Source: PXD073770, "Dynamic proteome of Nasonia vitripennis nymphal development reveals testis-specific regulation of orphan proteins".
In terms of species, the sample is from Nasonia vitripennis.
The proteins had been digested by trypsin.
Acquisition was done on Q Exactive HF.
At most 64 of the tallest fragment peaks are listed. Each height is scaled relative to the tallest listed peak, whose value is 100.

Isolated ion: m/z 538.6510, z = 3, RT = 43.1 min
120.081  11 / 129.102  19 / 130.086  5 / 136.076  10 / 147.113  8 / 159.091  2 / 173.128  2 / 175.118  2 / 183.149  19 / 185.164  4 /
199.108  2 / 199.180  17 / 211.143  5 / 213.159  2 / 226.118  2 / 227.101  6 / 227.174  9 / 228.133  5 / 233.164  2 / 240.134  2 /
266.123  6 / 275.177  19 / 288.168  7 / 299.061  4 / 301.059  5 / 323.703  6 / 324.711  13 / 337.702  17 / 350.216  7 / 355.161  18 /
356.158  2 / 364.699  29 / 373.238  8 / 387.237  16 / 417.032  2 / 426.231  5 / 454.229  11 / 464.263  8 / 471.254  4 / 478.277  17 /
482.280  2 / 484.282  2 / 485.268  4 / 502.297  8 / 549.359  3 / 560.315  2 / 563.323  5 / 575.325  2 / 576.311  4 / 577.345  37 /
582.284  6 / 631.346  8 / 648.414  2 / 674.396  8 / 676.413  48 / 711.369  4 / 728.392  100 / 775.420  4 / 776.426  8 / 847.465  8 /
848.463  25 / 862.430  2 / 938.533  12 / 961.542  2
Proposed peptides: {"IVHQVVPIPEQVQK": "near certain"}
Mods: none
Precursor error: +0.7 ppm
Intensity explained: 65%
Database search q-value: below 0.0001
Observed mass: 1612.931 Da
Residues whose order the peaks leave open: I1-V2, Q11-Q13
Peak labels:
120.081  11 none / 129.102  19 y1-H2O / 130.086  5 y1-NH3 / 136.076  10 none / 147.113  8 y1 / 159.091  2 none / 173.128  2 none / 175.118  2 none / 183.149  19 internal PI-CO / 185.164  4 a2 /
199.108  2 internal PE-CO / 199.180  17 none / 211.143  5 internal PI / 213.159  2 b2 / 226.118  2 none / 227.101  6 internal PE / 227.174  9 none / 228.133  5 internal QV / 233.164  2 none / 240.134  2 none /
266.123  6 internal HQ / 275.177  19 none / 288.168  7 none / 299.061  4 none / 301.059  5 none / 323.703  6 none / 324.711  13 none / 337.702  17 none / 350.216  7 b3 / 355.161  18 internal PEQ /
356.158  2 none / 364.699  29 y6²⁺ / 373.238  8 none / 387.237  16 b7²⁺ / 417.032  2 none / 426.231  5 none / 454.229  11 internal PEQV / 464.263  8 internal VHQV / 471.254  4 none / 478.277  17 b4 /
482.280  2 none / 484.282  2 none / 485.268  4 y4-NH3 / 502.297  8 y4 / 549.359  3 none / 560.315  2 b5-NH3 / 563.323  5 none / 575.325  2 none / 576.311  4 none / 577.345  37 b5 /
582.284  6 internal PEQVQ / 631.346  8 y5 / 648.414  2 a6 / 674.396  8 none / 676.413  48 b6 / 711.369  4 y6-NH3 / 728.392  100 y6 / 775.420  4 none / 776.426  8 none / 847.465  8 none /
848.463  25 none / 862.430  2 none / 938.533  12 y8 / 961.542  2 none